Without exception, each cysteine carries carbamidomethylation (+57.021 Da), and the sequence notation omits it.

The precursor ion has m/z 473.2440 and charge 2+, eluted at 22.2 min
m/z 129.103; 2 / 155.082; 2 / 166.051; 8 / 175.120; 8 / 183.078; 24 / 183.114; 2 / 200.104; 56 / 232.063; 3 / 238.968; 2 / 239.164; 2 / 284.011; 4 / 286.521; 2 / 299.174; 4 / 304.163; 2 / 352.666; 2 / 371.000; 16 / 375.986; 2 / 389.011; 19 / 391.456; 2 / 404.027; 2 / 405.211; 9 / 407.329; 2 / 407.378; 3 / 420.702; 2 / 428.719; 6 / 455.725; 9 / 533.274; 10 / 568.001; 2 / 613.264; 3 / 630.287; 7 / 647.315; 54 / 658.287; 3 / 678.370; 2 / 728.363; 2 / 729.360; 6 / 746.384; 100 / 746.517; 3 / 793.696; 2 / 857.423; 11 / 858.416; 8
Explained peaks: 175.120 y1 +R, 304.163 y2 +E, 405.211 y3 +T, 533.274 y4 +Q, 647.315 y5 +N, 746.384 y6 +V, 200.104 b2 +AQ, 299.174 b3 +V, 630.287 y5-NH3, 729.360 y6-NH3, 857.423 y7-NH3, 428.719 y7-H2O(2+), 183.078 b2-NH3
Peptide: AQVNQTER - almost certain
Mods: none
Elemental formula: C37H64N14O15
Monoisotopic mass: 944.4676 Da
Mass error: +6.2 ppm
Protein match: Breast cancer anti-estrogen resistance protein 3 (BCAR3, O75815)
Protein positions: 793-800
Species: Homo sapiens
Observed mass: 944.473 Da

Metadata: Organism: Homo sapiens. The experiment used HCD for fragmentation.